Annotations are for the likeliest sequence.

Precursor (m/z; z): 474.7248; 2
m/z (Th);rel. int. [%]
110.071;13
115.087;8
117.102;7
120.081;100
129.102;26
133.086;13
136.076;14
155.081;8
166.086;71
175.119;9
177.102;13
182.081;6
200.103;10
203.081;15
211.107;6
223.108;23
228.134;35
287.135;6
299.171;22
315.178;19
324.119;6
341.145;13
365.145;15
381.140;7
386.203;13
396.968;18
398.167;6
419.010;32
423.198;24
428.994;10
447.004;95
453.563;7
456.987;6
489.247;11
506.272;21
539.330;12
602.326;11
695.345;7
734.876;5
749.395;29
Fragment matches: y1 +F 166.086 | y2 +G 223.108 | b2 +VQ 228.134 | b3 +A 299.171 | b4 +S 386.203 | b2-NH3 211.107 | int QAS 287.135 | int PNE 341.145 | int PNEG 398.167 | F immonium 120.081
Possible sequences:
* VQASPNEGF, almost certain
Calculated monoisotopic mass: 947.4349 Da | Error: +0.2 ppm | Cleavages seen: 5 of 8 | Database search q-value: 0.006 | Protein match: Hyaluronidase-2 (HYAL2, Q12891) | Residues: 62-70 | Neutral mass: 947.435 Da | Order not shown by the fragments: V1-Q2, P5-E7

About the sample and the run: The sample material stems from Homo sapiens. Sample details: material: lung tumor tissue; clinical group: non-small cell lung carcinoma; extract: MHC class I immunoprecipitation (W6/32), eluted peptides. The spectra come from peptides that were not subjected to protease digestion. Source instrument: orbitrap.